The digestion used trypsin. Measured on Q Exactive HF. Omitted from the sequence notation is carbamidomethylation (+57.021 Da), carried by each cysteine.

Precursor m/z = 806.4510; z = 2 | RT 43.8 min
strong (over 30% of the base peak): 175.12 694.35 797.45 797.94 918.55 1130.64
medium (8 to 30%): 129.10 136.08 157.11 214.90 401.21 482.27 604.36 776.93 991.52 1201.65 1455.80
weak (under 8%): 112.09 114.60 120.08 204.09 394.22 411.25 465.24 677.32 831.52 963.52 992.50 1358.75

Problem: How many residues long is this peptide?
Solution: Residues: 14.

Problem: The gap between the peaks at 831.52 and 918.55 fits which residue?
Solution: The observed gap, 87.03, agrees with the residue mass of serine (S), 87.03.

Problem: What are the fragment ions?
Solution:
797.94  precursor-17^2+
918.55  y8
694.35  b6
175.12  y1
797.45  precursor-18^2+
1130.64  y10
157.11  y1-18
1455.80  y13
482.27  b4
604.36  y5-17
1201.65  b11
991.52  b9
677.32  b6-17
394.22  y3-17
1358.75  y12
465.24  b4-17
963.52  a9
112.09  imm(R-17)
831.52  y7

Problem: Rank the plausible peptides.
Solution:
* RPVEPDSPIPLHVR | very high, 99%